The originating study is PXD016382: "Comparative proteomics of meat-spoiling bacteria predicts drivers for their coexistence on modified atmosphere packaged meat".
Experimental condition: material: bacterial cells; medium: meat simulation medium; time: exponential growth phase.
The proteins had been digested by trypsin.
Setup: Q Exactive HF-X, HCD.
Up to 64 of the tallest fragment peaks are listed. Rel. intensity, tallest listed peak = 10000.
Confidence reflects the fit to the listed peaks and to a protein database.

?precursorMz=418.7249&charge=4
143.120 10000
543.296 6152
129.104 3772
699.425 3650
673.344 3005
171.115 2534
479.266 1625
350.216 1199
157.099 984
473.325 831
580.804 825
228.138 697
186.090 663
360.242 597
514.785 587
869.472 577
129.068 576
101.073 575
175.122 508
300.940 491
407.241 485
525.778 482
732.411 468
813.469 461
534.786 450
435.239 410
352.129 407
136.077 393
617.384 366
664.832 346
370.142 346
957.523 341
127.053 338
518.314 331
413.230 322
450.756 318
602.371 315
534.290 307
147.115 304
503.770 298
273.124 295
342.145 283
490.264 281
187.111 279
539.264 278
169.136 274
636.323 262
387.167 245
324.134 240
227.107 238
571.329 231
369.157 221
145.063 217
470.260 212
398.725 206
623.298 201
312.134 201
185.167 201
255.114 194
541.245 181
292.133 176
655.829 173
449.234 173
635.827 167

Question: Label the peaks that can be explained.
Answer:
101.073 imm Q
129.104 VG-CO internal
136.077 imm Y
143.120 a2
157.099 VG internal
171.115 b2
175.122 y1
186.090 GQ internal
187.111 VS internal
228.138 b3
292.133 QY internal
435.239 y7(2+)
449.234 y11(3+)
490.264 y8-H2O(2+)
518.314 y4
534.290 y14(3+)
580.804 y9(2+)
617.384 y5
635.827 y10-H2O(2+)
636.323 y10-NH3(2+)
664.832 y11-NH3(2+)
673.344 y11(2+)
732.411 y6
869.472 y7

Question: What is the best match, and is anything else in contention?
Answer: AVGVGQYQHDVSQKR (almost certain, 99%)

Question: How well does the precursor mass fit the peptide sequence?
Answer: Calculated m/z: 418.7195; error: +12.9 ppm.